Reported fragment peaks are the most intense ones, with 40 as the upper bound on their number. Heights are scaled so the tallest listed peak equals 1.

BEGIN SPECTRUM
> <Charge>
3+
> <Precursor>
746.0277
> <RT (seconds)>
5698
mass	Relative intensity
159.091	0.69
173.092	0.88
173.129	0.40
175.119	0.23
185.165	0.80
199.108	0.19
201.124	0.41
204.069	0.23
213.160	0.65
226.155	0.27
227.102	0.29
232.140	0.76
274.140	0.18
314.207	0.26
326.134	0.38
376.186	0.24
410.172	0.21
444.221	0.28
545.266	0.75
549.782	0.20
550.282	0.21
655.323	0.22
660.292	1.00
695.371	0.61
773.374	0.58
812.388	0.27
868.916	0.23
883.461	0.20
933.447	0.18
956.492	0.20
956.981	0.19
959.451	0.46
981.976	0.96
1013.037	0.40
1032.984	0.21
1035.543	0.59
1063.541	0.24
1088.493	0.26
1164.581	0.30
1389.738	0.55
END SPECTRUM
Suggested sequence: TATPEIDLATLEWIDTPDGR + a sodium ion in place of a proton (+21.982 Da) (site open) [fairly confident]
Ion assignments:
175.119	y1
232.140	y2
444.221	y4
545.266	y5
660.292	y6
773.374	y7
959.451	y8
1088.493	y9
812.388	y14++
868.916	y15++
933.447	y16++
981.976	y17++
173.092	b2
274.140	b3
199.108	int TP
227.102	int PE
159.091	immonium W

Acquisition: Protein digestion was performed with trypsin. Acquisition details: instrument Q Exactive HF-X, fragmentation HCD.